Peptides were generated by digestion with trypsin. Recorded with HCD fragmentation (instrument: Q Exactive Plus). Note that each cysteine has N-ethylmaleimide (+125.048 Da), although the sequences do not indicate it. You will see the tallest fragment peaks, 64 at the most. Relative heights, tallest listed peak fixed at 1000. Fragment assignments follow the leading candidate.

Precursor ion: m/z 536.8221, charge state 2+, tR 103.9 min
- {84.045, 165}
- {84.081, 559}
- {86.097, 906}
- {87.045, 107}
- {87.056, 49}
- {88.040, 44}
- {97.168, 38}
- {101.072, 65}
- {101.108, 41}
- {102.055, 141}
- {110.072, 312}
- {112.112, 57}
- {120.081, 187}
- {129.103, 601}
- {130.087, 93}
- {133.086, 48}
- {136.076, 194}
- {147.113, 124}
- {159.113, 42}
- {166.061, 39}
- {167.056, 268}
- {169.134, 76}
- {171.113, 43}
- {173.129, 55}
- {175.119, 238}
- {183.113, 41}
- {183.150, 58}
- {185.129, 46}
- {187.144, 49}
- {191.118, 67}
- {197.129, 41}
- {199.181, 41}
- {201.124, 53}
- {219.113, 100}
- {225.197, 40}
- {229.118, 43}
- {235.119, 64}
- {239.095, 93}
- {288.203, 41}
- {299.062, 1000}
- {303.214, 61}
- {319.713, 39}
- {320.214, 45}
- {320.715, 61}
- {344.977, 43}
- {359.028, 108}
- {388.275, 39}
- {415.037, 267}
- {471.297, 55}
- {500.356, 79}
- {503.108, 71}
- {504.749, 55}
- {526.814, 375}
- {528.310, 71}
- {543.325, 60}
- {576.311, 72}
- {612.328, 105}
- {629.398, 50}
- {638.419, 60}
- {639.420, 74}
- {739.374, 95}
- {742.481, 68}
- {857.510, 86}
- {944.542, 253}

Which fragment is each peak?
175.119 → y1 +R
288.203 → y2 +I
500.356 → y4 +VL
629.398 → y5 +E
742.481 → y6 +L
857.510 → y7 +D
944.542 → y8 +S
101.108 → a1
528.310 → precursor-NH3++
84.045 → imm(E-H2O)
84.081 → imm(K-NH3)
86.097 → imm(L/I)
88.040 → imm(D)
102.055 → imm(E)

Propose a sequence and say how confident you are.
1) KSDLEVLIR (confidence 99%)

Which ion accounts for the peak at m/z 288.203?
m/z 288.203 is identified as y2, representing the last 2 residues (IR), charge 1+.

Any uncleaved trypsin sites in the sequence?
1, on the C-terminal side of K1.